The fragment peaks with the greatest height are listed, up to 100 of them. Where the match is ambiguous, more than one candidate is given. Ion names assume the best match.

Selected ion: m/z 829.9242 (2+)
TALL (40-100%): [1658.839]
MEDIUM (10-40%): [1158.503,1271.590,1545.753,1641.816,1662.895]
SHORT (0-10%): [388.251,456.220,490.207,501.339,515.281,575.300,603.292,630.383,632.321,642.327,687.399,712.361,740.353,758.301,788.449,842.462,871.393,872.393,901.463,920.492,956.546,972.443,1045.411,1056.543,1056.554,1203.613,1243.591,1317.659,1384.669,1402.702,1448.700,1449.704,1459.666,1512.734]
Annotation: 388.251 = y_3, 490.207 = internal-PMNF, 501.339 = y_4, 575.300 = a_5, 603.292 = b_5, 630.383 = y_5, 687.399 = y_6, 712.361 = a_6, 740.353 = b_6, 788.449 = y_7, 871.393 = b_7, 972.443 = b_8, 1056.554 = y_9, 1158.503 = b_10, 1203.613 = y_10, 1243.591 = a_11, 1271.590 = b_11, 1317.659 = y_11, 1384.669 = b_12, 1448.700 = y_12, 1512.734 = b_13, 1545.753 = y_13, 1658.839 = precursor
Plausible peptides:
1. LPMNFHMTGELLQK 99%
Elemental formula: C74H119N19O20S2
Share of listed intensity explained: 71%
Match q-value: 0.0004
Protein: Serine protease inhibitor Kazal-type 8 (Spink8, Q09TK9)
Measured neutral mass: 1657.834 Da
Termini: one end was not made by the enzyme
Stretches of unproven order: none

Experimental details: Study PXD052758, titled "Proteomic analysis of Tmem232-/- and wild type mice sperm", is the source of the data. The sample under study is from Mus musculus. Sample details: material: sperm from caudal epididymis; time: 8 weeks old; multiplexed genotypes: Tmem232 knockout and wild type. Proteolysis was carried out with trypsin. Acquisition was done on timsTOF Pro. The peak lists were processed by MaxQuant, which moves fragments of known charge to their 1+ m/z.